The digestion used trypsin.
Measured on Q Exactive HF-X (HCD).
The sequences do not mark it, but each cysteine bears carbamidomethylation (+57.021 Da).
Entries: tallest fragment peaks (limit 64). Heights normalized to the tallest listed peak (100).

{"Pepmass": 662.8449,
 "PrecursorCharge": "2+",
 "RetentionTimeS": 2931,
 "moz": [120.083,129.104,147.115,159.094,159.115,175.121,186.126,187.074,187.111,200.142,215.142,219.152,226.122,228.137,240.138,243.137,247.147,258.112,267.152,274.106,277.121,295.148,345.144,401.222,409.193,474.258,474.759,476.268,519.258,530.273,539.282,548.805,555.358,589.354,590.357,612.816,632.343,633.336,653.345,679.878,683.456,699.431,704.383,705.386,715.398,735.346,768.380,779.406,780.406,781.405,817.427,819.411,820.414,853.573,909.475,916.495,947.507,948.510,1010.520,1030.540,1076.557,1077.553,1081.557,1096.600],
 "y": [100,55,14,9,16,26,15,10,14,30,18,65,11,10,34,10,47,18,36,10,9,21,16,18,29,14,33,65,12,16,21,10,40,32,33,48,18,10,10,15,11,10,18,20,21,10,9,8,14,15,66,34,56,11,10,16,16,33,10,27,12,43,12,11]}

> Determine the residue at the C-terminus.
The residue is arginine (R).

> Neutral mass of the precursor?
It is 1323.675 Da, since (m/z − 1.00728) × 2 gives that value.

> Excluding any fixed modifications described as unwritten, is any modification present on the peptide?
Nope.

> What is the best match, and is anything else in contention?
FFNVGQLSEQR
Probability: 0.99
Also possible: none found

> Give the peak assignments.
y1 at 175.12, y4 at 519.26, y5 at 632.34, y7 at 817.43, y8 at 916.50, y9 at 1030.54, b2 at 295.15, b3 at 409.19, a2 at 267.15, internal SEQ at 345.14, imm(F) at 120.08

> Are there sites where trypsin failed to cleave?
No missed cleavages.